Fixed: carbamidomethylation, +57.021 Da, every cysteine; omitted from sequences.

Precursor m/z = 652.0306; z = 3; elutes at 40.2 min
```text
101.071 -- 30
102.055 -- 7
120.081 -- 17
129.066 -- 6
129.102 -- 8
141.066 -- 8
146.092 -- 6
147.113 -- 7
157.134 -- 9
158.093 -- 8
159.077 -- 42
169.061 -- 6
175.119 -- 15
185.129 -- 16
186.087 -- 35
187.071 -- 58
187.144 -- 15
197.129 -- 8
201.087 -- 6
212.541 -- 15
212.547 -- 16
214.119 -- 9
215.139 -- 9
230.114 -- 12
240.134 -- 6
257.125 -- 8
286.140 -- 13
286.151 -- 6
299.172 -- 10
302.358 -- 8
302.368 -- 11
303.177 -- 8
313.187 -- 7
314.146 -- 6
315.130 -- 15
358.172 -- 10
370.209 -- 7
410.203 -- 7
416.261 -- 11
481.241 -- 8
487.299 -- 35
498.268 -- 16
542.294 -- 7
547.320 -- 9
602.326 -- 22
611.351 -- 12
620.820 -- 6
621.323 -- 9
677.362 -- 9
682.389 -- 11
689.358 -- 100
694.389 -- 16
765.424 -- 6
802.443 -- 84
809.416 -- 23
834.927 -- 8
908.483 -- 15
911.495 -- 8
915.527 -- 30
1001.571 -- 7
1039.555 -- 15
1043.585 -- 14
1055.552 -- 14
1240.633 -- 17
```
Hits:
1) IAQGQLATQQLISDAIQR | 0.99
Modified residues: none; Chemical formula: C83H144N26O28; Calculated mass: 1953.0643 Da; Explained intensity: 66%; Cleavages seen: 15 of 17; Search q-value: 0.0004
Matched peaks:
175.119 y(1)
303.177 y(2)
416.261 y(3)
487.299 y(4)
602.326 y(5)
689.358 y(6)
802.443 y(7)
915.527 y(8)
1043.585 y(9)
185.129 b(2)
313.187 b(3)
370.209 b(4)
498.268 b(5)
611.351 b(6)
682.389 b(7)
911.495 b(9)
1039.555 b(10)
158.093 y(1)-17
286.151 y(2)-17
481.241 b(5)-17
765.424 b(8)-18
157.134 a(2)
159.077 int(DA-28)
186.087 int(QG)
187.071 int(DA)
230.114 int(TQ)
257.125 int(QQ)
299.172 int(GQL)
314.146 int(QGQ)
358.172 int(TQQ)
101.071 immonium Q

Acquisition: This sample is of Legionella pneumophila origin. Digested with trypsin. The instrument was Q Exactive, and the fragmentation method was HCD.